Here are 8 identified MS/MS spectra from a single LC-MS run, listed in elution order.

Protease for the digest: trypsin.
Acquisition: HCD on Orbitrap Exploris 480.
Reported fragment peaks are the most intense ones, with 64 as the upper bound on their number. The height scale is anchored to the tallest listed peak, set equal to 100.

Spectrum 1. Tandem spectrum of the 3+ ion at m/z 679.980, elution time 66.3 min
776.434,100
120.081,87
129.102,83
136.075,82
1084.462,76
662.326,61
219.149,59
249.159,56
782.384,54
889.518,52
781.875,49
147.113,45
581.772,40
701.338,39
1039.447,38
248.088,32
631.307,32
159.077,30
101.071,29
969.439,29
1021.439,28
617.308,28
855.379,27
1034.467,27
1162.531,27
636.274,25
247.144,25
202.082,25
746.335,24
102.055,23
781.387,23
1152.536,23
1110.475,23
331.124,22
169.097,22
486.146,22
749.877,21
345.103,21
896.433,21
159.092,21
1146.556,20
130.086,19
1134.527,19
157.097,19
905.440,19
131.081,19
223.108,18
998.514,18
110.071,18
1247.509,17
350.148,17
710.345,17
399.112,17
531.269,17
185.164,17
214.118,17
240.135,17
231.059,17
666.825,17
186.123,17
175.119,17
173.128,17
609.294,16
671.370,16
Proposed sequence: VGDNYDKIEQVASVSANND (prob. 0.90)
Chemical formula: C84H132N24O35
Marked peaks:
776.434,100 [n/a]
120.081,87 [n/a]
129.102,83 [a2]
136.075,82 [Y immonium]
1084.462,76 [n/a]
662.326,61 [n/a]
219.149,59 [n/a]
249.159,56 [n/a]
782.384,54 [n/a]
889.518,52 [n/a]
781.875,49 [n/a]
147.113,45 [n/a]
581.772,40 [b10++]
701.338,39 [b13-H2O++]
1039.447,38 [n/a]
248.088,32 [y2]
631.307,32 [b11++]
159.077,30 [n/a]
101.071,29 [Q immonium]
969.439,29 [n/a]
1021.439,28 [n/a]
617.308,28 [n/a]
855.379,27 [n/a]
1034.467,27 [n/a]
1162.531,27 [b10]
636.274,25 [n/a]
247.144,25 [n/a]
202.082,25 [n/a]
746.335,24 [n/a]
102.055,23 [E immonium]
781.387,23 [n/a]
1152.536,23 [n/a]
1110.475,23 [n/a]
331.124,22 [n/a]
169.097,22 [n/a]
486.146,22 [n/a]
749.877,21 [n/a]
345.103,21 [y3-NH3]
896.433,21 [n/a]
159.092,21 [n/a]
1146.556,20 [n/a]
130.086,19 [n/a]
1134.527,19 [n/a]
157.097,19 [b2]
905.440,19 [b8]
131.081,19 [n/a]
223.108,18 [n/a]
998.514,18 [n/a]
110.071,18 [n/a]
1247.509,17 [n/a]
350.148,17 [n/a]
710.345,17 [b13++]
399.112,17 [n/a]
531.269,17 [n/a]
185.164,17 [n/a]
214.118,17 [n/a]
240.135,17 [n/a]
231.059,17 [y2-NH3]
666.825,17 [b12++]
186.123,17 [n/a]
175.119,17 [n/a]
173.128,17 [n/a]
609.294,16 [n/a]
671.370,16 [n/a]

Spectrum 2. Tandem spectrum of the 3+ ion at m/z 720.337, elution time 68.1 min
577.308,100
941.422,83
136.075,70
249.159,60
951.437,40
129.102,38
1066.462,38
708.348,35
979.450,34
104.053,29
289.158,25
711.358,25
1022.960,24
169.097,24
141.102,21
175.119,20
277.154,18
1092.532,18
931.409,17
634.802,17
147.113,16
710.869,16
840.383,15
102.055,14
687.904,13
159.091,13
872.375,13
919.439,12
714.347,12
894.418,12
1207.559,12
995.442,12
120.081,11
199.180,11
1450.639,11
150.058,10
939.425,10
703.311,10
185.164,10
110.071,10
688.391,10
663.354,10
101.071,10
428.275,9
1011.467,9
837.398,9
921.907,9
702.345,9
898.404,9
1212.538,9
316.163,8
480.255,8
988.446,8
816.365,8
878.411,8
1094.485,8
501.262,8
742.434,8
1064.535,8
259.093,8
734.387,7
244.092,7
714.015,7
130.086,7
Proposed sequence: LYSDDRGTAIN[Deamidated]GGEMPFTGR as its M+1 isotope (prob. 0.90)
Chemical formula: C91H140N26O33S
Marked peaks:
577.308,100 [y5]
941.422,83 [y18++]
136.075,70 [Y immonium]
249.159,60 [a2]
951.437,40 [y9]
129.102,38 [n/a]
1066.462,38 [y10]
708.348,35 [y6]
979.450,34 [b9]
104.053,29 [M immonium]
289.158,25 [y5++]
711.358,25 [n/a]
1022.960,24 [y19++]
169.097,24 [n/a]
141.102,21 [n/a]
175.119,20 [y1]
277.154,18 [b2]
1092.532,18 [b10]
931.409,17 [n/a]
634.802,17 [n/a]
147.113,16 [n/a]
710.869,16 [n/a]
840.383,15 [y16++]
102.055,14 [E immonium]
687.904,13 [n/a]
159.091,13 [n/a]
872.375,13 [n/a]
919.439,12 [n/a]
714.347,12 [n/a]
894.418,12 [y8]
1207.559,12 [b11]
995.442,12 [n/a]
120.081,11 [F immonium]
199.180,11 [n/a]
1450.639,11 [b14]
150.058,10 [n/a]
939.425,10 [n/a]
703.311,10 [n/a]
185.164,10 [n/a]
110.071,10 [n/a]
688.391,10 [n/a]
663.354,10 [n/a]
101.071,10 [n/a]
428.275,9 [n/a]
1011.467,9 [n/a]
837.398,9 [y7]
921.907,9 [n/a]
702.345,9 [n/a]
898.404,9 [n/a]
1212.538,9 [n/a]
316.163,8 [y3-NH3]
480.255,8 [y4]
988.446,8 [n/a]
816.365,8 [n/a]
878.411,8 [n/a]
1094.485,8 [n/a]
501.262,8 [n/a]
742.434,8 [n/a]
1064.535,8 [a10]
259.093,8 [n/a]
734.387,7 [n/a]
244.092,7 [GGE internal]
714.015,7 [n/a]
130.086,7 [n/a]

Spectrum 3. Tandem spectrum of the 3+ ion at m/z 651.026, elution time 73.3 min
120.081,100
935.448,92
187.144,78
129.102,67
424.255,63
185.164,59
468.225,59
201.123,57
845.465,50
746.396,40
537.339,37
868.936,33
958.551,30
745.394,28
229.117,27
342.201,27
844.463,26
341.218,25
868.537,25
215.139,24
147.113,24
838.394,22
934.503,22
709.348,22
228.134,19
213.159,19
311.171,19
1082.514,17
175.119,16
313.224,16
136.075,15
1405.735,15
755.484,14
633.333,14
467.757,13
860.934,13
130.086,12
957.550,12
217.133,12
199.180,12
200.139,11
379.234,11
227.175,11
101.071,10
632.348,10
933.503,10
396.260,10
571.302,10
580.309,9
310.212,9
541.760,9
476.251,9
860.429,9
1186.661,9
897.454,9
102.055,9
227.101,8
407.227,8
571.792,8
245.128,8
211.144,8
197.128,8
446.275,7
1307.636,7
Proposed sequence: TLTTKPIIFPEESQAFK as its M+1 isotope (prob. 0.99)
Chemical formula: C91H144N20O27
Marked peaks:
120.081,100 [F immonium]
935.448,92 [y8]
187.144,78 [a2]
129.102,67 [y1-H2O]
424.255,63 [n/a]
185.164,59 [n/a]
468.225,59 [y8++]
201.123,57 [n/a]
845.465,50 [n/a]
746.396,40 [n/a]
537.339,37 [n/a]
868.936,33 [n/a]
958.551,30 [n/a]
745.394,28 [n/a]
229.117,27 [n/a]
342.201,27 [n/a]
844.463,26 [n/a]
341.218,25 [n/a]
868.537,25 [n/a]
215.139,24 [b2]
147.113,24 [y1]
838.394,22 [y7]
934.503,22 [n/a]
709.348,22 [y6]
228.134,19 [n/a]
213.159,19 [n/a]
311.171,19 [n/a]
1082.514,17 [y9]
175.119,16 [n/a]
313.224,16 [n/a]
136.075,15 [n/a]
1405.735,15 [y12]
755.484,14 [n/a]
633.333,14 [n/a]
467.757,13 [n/a]
860.934,13 [n/a]
130.086,12 [y1-NH3]
957.550,12 [n/a]
217.133,12 [n/a]
199.180,12 [n/a]
200.139,11 [n/a]
379.234,11 [n/a]
227.175,11 [n/a]
101.071,10 [Q immonium]
632.348,10 [n/a]
933.503,10 [n/a]
396.260,10 [n/a]
571.302,10 [n/a]
580.309,9 [y5]
310.212,9 [n/a]
541.760,9 [y9++]
476.251,9 [y4-NH3]
860.429,9 [n/a]
1186.661,9 [n/a]
897.454,9 [n/a]
102.055,9 [E immonium]
227.101,8 [n/a]
407.227,8 [n/a]
571.792,8 [n/a]
245.128,8 [n/a]
211.144,8 [n/a]
197.128,8 [b2-H2O]
446.275,7 [n/a]
1307.636,7 [n/a]

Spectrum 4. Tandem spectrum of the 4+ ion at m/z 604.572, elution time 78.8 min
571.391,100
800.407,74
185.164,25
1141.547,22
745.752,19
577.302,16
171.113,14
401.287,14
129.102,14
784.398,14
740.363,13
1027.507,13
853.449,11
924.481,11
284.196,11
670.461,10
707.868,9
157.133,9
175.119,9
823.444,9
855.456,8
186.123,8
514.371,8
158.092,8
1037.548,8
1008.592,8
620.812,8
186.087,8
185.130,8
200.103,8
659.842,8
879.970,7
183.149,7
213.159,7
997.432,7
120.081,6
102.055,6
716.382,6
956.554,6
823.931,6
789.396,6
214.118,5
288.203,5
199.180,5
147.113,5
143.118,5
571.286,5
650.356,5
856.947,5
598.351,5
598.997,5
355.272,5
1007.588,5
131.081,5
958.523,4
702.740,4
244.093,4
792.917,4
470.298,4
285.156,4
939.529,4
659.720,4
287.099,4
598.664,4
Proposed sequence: NAVNTGVIDVIATDHAPHLLSEK as its M+1 isotope (prob. 0.85)
Chemical formula: C105H172N30O35
Marked peaks:
571.391,100 [n/a]
800.407,74 [n/a]
185.164,25 [n/a]
1141.547,22 [n/a]
745.752,19 [n/a]
577.302,16 [n/a]
171.113,14 [n/a]
401.287,14 [n/a]
129.102,14 [y1-H2O]
784.398,14 [n/a]
740.363,13 [n/a]
1027.507,13 [n/a]
853.449,11 [n/a]
924.481,11 [n/a]
284.196,11 [n/a]
670.461,10 [n/a]
707.868,9 [y13-NH3++]
157.133,9 [n/a]
175.119,9 [n/a]
823.444,9 [n/a]
855.456,8 [n/a]
186.123,8 [n/a]
514.371,8 [n/a]
158.092,8 [a2]
1037.548,8 [n/a]
1008.592,8 [n/a]
620.812,8 [n/a]
186.087,8 [b2]
185.130,8 [n/a]
200.103,8 [n/a]
659.842,8 [y12++]
879.970,7 [y16++]
183.149,7 [n/a]
213.159,7 [n/a]
997.432,7 [n/a]
120.081,6 [n/a]
102.055,6 [E immonium]
716.382,6 [y13++]
956.554,6 [n/a]
823.931,6 [n/a]
789.396,6 [n/a]
214.118,5 [n/a]
288.203,5 [n/a]
199.180,5 [n/a]
147.113,5 [y1]
143.118,5 [n/a]
571.286,5 [n/a]
650.356,5 [n/a]
856.947,5 [n/a]
598.351,5 [n/a]
598.997,5 [n/a]
355.272,5 [n/a]
1007.588,5 [n/a]
131.081,5 [n/a]
958.523,4 [n/a]
702.740,4 [n/a]
244.093,4 [n/a]
792.917,4 [n/a]
470.298,4 [n/a]
285.156,4 [b3]
939.529,4 [n/a]
659.720,4 [n/a]
287.099,4 [n/a]
598.664,4 [n/a]

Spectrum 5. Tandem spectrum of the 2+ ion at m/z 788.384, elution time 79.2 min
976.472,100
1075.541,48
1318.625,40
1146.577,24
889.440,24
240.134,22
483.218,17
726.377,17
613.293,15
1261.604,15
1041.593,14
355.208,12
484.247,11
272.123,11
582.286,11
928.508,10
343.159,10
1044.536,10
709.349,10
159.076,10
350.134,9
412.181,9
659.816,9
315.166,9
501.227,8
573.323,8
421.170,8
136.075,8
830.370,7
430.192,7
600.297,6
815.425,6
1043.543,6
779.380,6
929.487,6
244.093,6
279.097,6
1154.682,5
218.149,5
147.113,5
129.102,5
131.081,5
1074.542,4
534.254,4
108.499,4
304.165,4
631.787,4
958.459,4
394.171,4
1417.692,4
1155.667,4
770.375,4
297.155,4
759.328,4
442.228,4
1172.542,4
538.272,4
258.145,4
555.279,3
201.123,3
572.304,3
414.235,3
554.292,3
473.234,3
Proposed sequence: GTVGDAVSYIEEHAK (prob. 0.99)
Chemical formula: C68H106N18O25
Marked peaks:
976.472,100 [y8]
1075.541,48 [y9]
1318.625,40 [y12]
1146.577,24 [y10]
889.440,24 [y7]
240.134,22 [b3-H2O]
483.218,17 [b6-H2O]
726.377,17 [y6]
613.293,15 [y5]
1261.604,15 [y11]
1041.593,14 [n/a]
355.208,12 [y3]
484.247,11 [y4]
272.123,11 [VGD internal]
582.286,11 [b7-H2O]
928.508,10 [n/a]
343.159,10 [VGDA internal]
1044.536,10 [n/a]
709.349,10 [y13++]
159.076,10 [b2]
350.134,9 [n/a]
412.181,9 [b5-H2O]
659.816,9 [y12++]
315.166,9 [b4]
501.227,8 [b6]
573.323,8 [n/a]
421.170,8 [n/a]
136.075,8 [Y immonium]
830.370,7 [n/a]
430.192,7 [b5]
600.297,6 [b7]
815.425,6 [n/a]
1043.543,6 [n/a]
779.380,6 [precursor-H2O++]
929.487,6 [n/a]
244.093,6 [GDA internal]
279.097,6 [n/a]
1154.682,5 [n/a]
218.149,5 [y2]
147.113,5 [y1]
129.102,5 [y1-H2O]
131.081,5 [a2]
1074.542,4 [n/a]
534.254,4 [n/a]
108.499,4 [n/a]
304.165,4 [n/a]
631.787,4 [n/a]
958.459,4 [y8-H2O]
394.171,4 [n/a]
1417.692,4 [y13]
1155.667,4 [n/a]
770.375,4 [n/a]
297.155,4 [b4-H2O]
759.328,4 [n/a]
442.228,4 [n/a]
1172.542,4 [n/a]
538.272,4 [y9++]
258.145,4 [b3]
555.279,3 [n/a]
201.123,3 [y2-NH3]
572.304,3 [a7]
414.235,3 [n/a]
554.292,3 [n/a]
473.234,3 [a6]

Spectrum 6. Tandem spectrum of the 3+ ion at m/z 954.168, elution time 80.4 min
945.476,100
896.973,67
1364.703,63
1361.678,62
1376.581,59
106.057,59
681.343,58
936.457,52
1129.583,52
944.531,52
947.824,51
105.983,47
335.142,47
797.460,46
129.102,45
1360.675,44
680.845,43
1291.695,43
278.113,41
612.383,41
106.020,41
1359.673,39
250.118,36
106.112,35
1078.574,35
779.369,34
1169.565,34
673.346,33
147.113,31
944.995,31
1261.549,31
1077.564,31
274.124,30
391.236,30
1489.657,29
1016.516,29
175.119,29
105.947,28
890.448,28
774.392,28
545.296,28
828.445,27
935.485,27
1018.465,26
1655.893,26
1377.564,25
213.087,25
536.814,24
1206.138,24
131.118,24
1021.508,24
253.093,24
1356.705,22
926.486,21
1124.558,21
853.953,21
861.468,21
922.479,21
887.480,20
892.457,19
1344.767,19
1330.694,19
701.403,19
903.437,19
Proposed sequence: NYGIAADRLNIEAGGGVDKFGQPILNR as its M+2 isotope (prob. 0.90)
Chemical formula: C125H200N38O39
Marked peaks:
945.476,100 [n/a]
896.973,67 [n/a]
1364.703,63 [n/a]
1361.678,62 [n/a]
1376.581,59 [n/a]
106.057,59 [n/a]
681.343,58 [n/a]
936.457,52 [n/a]
1129.583,52 [n/a]
944.531,52 [y8]
947.824,51 [precursor-NH3+++]
105.983,47 [n/a]
335.142,47 [n/a]
797.460,46 [y7]
129.102,45 [n/a]
1360.675,44 [n/a]
680.845,43 [n/a]
1291.695,43 [n/a]
278.113,41 [b2]
612.383,41 [y5]
106.020,41 [n/a]
1359.673,39 [n/a]
250.118,36 [a2]
106.112,35 [n/a]
1078.574,35 [n/a]
779.369,34 [n/a]
1169.565,34 [n/a]
673.346,33 [n/a]
147.113,31 [n/a]
944.995,31 [n/a]
1261.549,31 [n/a]
1077.564,31 [n/a]
274.124,30 [n/a]
391.236,30 [n/a]
1489.657,29 [n/a]
1016.516,29 [n/a]
175.119,29 [y1]
105.947,28 [n/a]
890.448,28 [n/a]
774.392,28 [n/a]
545.296,28 [n/a]
828.445,27 [n/a]
935.485,27 [n/a]
1018.465,26 [n/a]
1655.893,26 [n/a]
1377.564,25 [n/a]
213.087,25 [n/a]
536.814,24 [y9++]
1206.138,24 [y23++]
131.118,24 [n/a]
1021.508,24 [n/a]
253.093,24 [n/a]
1356.705,22 [n/a]
926.486,21 [n/a]
1124.558,21 [n/a]
853.953,21 [n/a]
861.468,21 [n/a]
922.479,21 [n/a]
887.480,20 [n/a]
892.457,19 [n/a]
1344.767,19 [n/a]
1330.694,19 [n/a]
701.403,19 [n/a]
903.437,19 [n/a]

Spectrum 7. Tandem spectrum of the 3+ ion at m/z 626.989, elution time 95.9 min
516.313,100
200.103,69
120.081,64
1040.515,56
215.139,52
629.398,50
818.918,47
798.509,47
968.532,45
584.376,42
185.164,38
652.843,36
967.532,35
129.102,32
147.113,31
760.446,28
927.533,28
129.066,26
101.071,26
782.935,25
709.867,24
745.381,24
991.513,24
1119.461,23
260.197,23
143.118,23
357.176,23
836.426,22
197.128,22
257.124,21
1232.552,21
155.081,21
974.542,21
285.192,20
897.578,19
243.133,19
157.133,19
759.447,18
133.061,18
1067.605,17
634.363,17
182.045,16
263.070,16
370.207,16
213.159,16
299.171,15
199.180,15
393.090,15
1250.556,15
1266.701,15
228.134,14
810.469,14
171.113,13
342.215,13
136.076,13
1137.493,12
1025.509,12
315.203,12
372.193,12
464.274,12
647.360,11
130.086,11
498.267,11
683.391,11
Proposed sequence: ELFANPDVDGGLIGGAALK plus a sodium ion in place of a proton (+21.982 Da), site not determined (prob. 0.90)
Marked peaks:
516.313,100 [y6]
200.103,69 [GAA internal]
120.081,64 [F immonium]
1040.515,56 [n/a]
215.139,52 [a2]
629.398,50 [y7]
818.918,47 [y17++]
798.509,47 [n/a]
968.532,45 [n/a]
584.376,42 [n/a]
185.164,38 [n/a]
652.843,36 [y14++]
967.532,35 [n/a]
129.102,32 [y1-H2O]
147.113,31 [y1]
760.446,28 [n/a]
927.533,28 [n/a]
129.066,26 [n/a]
101.071,26 [n/a]
782.935,25 [n/a]
709.867,24 [y15++]
745.381,24 [y16++]
991.513,24 [n/a]
1119.461,23 [b11-H2O]
260.197,23 [y2]
143.118,23 [n/a]
357.176,23 [n/a]
836.426,22 [n/a]
197.128,22 [n/a]
257.124,21 [GGAA internal]
1232.552,21 [b12-H2O]
155.081,21 [n/a]
974.542,21 [n/a]
285.192,20 [n/a]
897.578,19 [n/a]
243.133,19 [b2]
157.133,19 [n/a]
759.447,18 [n/a]
133.061,18 [n/a]
1067.605,17 [n/a]
634.363,17 [n/a]
182.045,16 [n/a]
263.070,16 [n/a]
370.207,16 [n/a]
213.159,16 [n/a]
299.171,15 [IGGA internal]
199.180,15 [n/a]
393.090,15 [n/a]
1250.556,15 [b12]
1266.701,15 [n/a]
228.134,14 [GGL internal]
810.469,14 [n/a]
171.113,13 [n/a]
342.215,13 [n/a]
136.076,13 [n/a]
1137.493,12 [n/a]
1025.509,12 [n/a]
315.203,12 [y7++]
372.193,12 [b3-H2O]
464.274,12 [n/a]
647.360,11 [n/a]
130.086,11 [y1-NH3]
498.267,11 [n/a]
683.391,11 [n/a]

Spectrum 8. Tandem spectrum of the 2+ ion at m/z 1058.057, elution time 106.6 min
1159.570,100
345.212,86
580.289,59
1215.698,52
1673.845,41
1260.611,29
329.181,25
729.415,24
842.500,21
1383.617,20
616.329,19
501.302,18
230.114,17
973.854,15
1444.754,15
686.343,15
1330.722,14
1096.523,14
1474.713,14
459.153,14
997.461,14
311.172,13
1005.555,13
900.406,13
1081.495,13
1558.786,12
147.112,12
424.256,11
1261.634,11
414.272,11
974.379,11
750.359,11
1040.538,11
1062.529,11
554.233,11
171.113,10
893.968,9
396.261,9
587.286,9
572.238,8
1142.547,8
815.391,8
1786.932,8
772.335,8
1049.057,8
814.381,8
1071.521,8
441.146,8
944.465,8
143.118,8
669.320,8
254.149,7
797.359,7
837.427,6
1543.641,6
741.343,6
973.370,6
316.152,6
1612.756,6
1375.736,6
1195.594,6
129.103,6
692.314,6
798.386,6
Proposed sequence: GIGTLN[Deamidated]NNDPLYIIDGVPTK (prob. 0.85) or GIGTLNN[Deamidated]NDPLYIIDGVPTK (prob. 0.15)
These differ only in where the modification sits.
Chemical formula: C94H151N23O32
Marked peaks, assuming the first:
1159.570,100 [n/a]
345.212,86 [y3]
580.289,59 [n/a]
1215.698,52 [y11]
1673.845,41 [y15]
1260.611,29 [n/a]
329.181,25 [b4]
729.415,24 [y7]
842.500,21 [y8]
1383.617,20 [n/a]
616.329,19 [y6]
501.302,18 [y5]
230.114,17 [n/a]
973.854,15 [n/a]
1444.754,15 [y13]
686.343,15 [n/a]
1330.722,14 [y12]
1096.523,14 [n/a]
1474.713,14 [n/a]
459.153,14 [n/a]
997.461,14 [b10]
311.172,13 [b4-H2O]
1005.555,13 [y9]
900.406,13 [b9]
1081.495,13 [n/a]
1558.786,12 [n/a]
147.112,12 [y1]
424.256,11 [b5-H2O]
1261.634,11 [n/a]
414.272,11 [n/a]
974.379,11 [n/a]
750.359,11 [n/a]
1040.538,11 [n/a]
1062.529,11 [n/a]
554.233,11 [n/a]
171.113,10 [b2]
893.968,9 [y16++]
396.261,9 [n/a]
587.286,9 [n/a]
572.238,8 [n/a]
1142.547,8 [n/a]
815.391,8 [n/a]
1786.932,8 [y16]
772.335,8 [n/a]
1049.057,8 [precursor-H2O++]
814.381,8 [n/a]
1071.521,8 [n/a]
441.146,8 [n/a]
944.465,8 [n/a]
143.118,8 [a2]
669.320,8 [n/a]
254.149,7 [GVP internal]
797.359,7 [n/a]
837.427,6 [y15++]
1543.641,6 [n/a]
741.343,6 [n/a]
973.370,6 [n/a]
316.152,6 [n/a]
1612.756,6 [n/a]
1375.736,6 [n/a]
1195.594,6 [n/a]
129.103,6 [y1-H2O]
692.314,6 [n/a]
798.386,6 [n/a]